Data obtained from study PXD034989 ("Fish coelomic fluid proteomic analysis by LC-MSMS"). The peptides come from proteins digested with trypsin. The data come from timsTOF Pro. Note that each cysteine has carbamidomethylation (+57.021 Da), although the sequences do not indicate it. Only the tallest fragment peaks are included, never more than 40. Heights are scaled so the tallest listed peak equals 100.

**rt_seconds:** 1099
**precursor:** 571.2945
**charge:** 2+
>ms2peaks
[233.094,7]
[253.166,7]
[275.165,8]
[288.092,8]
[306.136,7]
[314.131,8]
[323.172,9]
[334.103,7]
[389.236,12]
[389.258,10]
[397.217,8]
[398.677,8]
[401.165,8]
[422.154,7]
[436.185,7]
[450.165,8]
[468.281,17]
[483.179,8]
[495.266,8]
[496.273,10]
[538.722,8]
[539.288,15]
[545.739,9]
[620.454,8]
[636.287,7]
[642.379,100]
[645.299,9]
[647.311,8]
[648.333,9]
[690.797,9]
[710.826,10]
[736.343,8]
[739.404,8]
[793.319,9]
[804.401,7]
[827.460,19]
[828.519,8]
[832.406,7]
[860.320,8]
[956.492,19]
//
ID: GQEANPGVLEK
Est. probability: 0.90
Modified residues: none | Error: -2.7 ppm | Backbone bonds with an ion: 4 of 10 | Neutral mass: 1140.574 Da | Order not shown by the fragments: G1-Q2, A4-N5, P6-V8, L9-K11
Peak labels: {"389.236": "y3+", "642.379": "y6+", "827.460": "y8+", "956.492": "y9+", "739.404": "y7-NH3+", "483.179": "b5-NH3+", "496.273": "int. PGVLE"}